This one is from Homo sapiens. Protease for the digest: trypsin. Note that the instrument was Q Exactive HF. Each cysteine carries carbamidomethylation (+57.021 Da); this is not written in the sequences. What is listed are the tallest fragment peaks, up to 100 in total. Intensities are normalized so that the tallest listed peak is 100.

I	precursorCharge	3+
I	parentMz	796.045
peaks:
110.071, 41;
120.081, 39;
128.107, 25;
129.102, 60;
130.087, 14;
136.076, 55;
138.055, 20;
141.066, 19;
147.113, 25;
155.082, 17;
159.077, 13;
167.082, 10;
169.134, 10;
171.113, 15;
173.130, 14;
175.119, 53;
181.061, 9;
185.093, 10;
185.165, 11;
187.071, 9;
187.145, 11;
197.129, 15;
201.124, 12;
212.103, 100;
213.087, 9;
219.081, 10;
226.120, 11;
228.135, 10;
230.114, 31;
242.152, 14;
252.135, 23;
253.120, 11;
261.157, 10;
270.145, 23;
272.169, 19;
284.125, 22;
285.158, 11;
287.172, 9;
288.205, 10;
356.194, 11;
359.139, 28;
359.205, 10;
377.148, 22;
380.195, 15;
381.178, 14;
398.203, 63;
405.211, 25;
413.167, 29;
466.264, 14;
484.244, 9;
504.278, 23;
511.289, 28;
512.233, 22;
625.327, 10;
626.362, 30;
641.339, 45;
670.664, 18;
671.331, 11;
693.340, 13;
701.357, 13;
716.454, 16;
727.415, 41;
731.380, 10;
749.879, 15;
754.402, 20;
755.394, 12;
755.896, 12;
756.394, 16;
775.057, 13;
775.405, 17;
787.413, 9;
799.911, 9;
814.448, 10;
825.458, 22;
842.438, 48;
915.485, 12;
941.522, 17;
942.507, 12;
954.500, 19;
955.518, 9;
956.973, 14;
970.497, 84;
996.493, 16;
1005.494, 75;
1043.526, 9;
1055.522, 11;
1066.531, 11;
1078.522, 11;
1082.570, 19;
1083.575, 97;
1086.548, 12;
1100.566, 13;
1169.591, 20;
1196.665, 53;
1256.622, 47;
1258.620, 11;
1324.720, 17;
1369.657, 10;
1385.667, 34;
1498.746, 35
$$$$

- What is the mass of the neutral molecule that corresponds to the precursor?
  Neutral mass: 2385.113 Da; formula: (m/z − 1.00728) × 3.

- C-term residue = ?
  Arginine, written R.

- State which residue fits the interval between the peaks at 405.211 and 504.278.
  A gap of 99.067 fits valine (V), residue mass 99.068.

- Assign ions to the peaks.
  * 110.071 = Imm-H
* 141.066 = b2-H2O
* 159.077 = b2
* 175.119 = y1
* 212.103 = b3-H2O
* 230.114 = b3
* 284.125 = PGE internal
* 359.139 = b4-H2O
* 377.148 = b4
* 405.211 = y3
* 413.167 = PGEE internal
* 504.278 = y4
* 512.233 = PGEEV internal
* 641.339 = y5
* 693.340 = y12²⁺
* 749.879 = y13²⁺
* 825.458 = y7
* 954.500 = y8
* 956.973 = y17²⁺
* 996.493 = y18-H2O²⁺
* 1005.494 = y18²⁺
* 1082.570 = y9
* 1169.591 = y10
* 1256.622 = y11
* 1385.667 = y12
* 1498.746 = y13

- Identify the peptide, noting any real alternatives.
  GTAM[+15.9949]PGEEVLESSQEALHVTER, probability 99%

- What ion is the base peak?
  The ion at m/z 212.103 is b3-H2O, corresponding to the first 3 residues (GTA), charge 1+ after loss of water.